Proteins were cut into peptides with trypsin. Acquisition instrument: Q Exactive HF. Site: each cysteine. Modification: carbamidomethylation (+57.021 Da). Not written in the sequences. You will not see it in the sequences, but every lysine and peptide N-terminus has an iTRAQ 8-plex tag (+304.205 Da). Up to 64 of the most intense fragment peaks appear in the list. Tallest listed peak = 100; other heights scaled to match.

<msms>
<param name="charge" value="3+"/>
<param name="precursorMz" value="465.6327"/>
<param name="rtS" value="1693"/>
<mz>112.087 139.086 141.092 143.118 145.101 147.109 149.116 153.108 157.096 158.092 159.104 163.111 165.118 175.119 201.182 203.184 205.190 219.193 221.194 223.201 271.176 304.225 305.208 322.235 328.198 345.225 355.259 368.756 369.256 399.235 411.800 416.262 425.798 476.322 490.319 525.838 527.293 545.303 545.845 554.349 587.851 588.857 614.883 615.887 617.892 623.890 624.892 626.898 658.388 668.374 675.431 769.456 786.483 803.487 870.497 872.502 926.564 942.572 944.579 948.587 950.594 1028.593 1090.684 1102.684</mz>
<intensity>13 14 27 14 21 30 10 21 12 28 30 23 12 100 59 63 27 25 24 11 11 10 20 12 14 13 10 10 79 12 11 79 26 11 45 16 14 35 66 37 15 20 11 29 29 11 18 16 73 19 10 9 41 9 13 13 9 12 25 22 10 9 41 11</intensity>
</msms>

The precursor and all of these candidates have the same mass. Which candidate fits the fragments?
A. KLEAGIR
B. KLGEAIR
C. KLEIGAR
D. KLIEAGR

A, i.e. KLEAGIR.

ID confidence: 0.99
Fragment annotation: 175.119 = y1, 345.225 = y3, 416.262 = y4, 545.303 = y5, 658.388 = y6, 369.256 = b1^2+, 425.798 = b2^2+, 490.319 = b3^2+, 525.838 = b4^2+, 554.349 = b5^2+, 158.092 = y1-NH3, 271.176 = y2-NH3, 328.198 = y3-NH3, 399.235 = y4-NH3, 527.293 = y5-H2O, 1090.684 = b5-NH3, 545.845 = b5-NH3^2+, 112.087 = imm. R-NH3